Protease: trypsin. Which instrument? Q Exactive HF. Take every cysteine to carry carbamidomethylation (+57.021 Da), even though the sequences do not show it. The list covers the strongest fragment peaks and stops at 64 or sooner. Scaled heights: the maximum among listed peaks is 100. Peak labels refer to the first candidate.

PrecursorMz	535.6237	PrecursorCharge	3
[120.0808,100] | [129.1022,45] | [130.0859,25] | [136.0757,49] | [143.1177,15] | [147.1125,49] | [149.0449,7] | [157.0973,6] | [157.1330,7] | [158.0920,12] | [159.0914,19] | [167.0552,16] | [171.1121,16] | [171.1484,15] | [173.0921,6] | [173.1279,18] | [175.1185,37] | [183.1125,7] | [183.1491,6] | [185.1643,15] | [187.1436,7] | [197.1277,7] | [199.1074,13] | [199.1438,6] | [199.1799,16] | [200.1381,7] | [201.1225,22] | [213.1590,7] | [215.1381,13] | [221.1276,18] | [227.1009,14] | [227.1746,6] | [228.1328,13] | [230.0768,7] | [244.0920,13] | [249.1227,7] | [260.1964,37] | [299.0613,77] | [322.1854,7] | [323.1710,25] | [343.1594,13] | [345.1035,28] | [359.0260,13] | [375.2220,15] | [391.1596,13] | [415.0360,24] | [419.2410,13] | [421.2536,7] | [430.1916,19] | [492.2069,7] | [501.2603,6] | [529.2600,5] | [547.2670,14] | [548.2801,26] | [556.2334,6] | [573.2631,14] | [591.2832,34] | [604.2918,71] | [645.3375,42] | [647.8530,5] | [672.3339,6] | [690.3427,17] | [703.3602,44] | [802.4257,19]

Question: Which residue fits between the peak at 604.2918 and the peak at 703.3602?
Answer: It works out to 99.0684, which fits valine (V) (residue mass 99.0684).

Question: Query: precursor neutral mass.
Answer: 1603.849 Da, the result of (m/z minus 1.00728) times 3.

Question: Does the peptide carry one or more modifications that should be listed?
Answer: None to report.

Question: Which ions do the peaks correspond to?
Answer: 147.1125 y1 | 260.1964 y2 | 375.2220 y3 | 547.2670 y5 | 604.2918 y6 | 703.3602 y7 | 802.4257 y8 | 201.1225 b2 | 690.3427 b6 | 129.1022 y1-H2O | 130.0859 y1-NH3 | 529.2600 y5-H2O | 183.1125 b2-H2O | 573.2631 b5-H2O | 672.3339 b6-H2O | 173.1279 a2 | 230.0768 internal-GGD | 343.1594 internal-DQV | 345.1035 internal-GGDD | 391.1596 internal-FDQ | 492.2069 internal-TFDQ | 120.0808 imm F

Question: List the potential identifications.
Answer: VTFDQVLVVGGDDLK (confidence 99%)

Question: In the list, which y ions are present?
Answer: y1, y2, y3, y5, y6, y7 and y8.